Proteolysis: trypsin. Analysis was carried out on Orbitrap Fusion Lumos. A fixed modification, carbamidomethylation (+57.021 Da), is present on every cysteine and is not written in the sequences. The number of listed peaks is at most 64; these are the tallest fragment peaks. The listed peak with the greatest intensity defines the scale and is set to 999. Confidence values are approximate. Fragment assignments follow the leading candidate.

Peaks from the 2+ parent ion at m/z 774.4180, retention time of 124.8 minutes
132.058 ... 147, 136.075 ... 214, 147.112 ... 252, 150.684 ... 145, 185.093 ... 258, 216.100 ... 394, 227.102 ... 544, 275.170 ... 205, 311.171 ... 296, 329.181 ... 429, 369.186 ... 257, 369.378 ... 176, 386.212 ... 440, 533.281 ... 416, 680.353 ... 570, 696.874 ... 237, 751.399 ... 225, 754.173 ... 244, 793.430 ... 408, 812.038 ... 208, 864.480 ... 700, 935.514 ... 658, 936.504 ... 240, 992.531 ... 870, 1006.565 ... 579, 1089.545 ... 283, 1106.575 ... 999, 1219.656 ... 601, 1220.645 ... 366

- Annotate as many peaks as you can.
  386.212 is y3, 533.281 is y4, 680.353 is y5, 793.430 is y6, 864.480 is y7, 935.514 is y8, 992.531 is y9, 1106.575 is y10, 1219.656 is y11, 216.100 is b2, 329.181 is b3, 369.186 is y3-NH3, 1089.545 is y10-NH3, 311.171 is b3-H2O

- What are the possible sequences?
  NTLLNGAAIFFPNR
Posterior probability: 0.99
Alternative assignments: none close

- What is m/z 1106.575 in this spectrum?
  m/z 1106.575 is y10: the last 10 residues (NGAAIFFPNR), charge 1+.

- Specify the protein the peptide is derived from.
  Zinc finger ZZ-type and EF-hand domain-containing protein 1 (ZZEF1, O43149), residues 858 to 871.

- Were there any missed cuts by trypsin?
  The peptide contains none.

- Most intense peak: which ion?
  The ion observed at m/z 1106.575 is y10. It represents the last 10 residues (NGAAIFFPNR), charge 1+.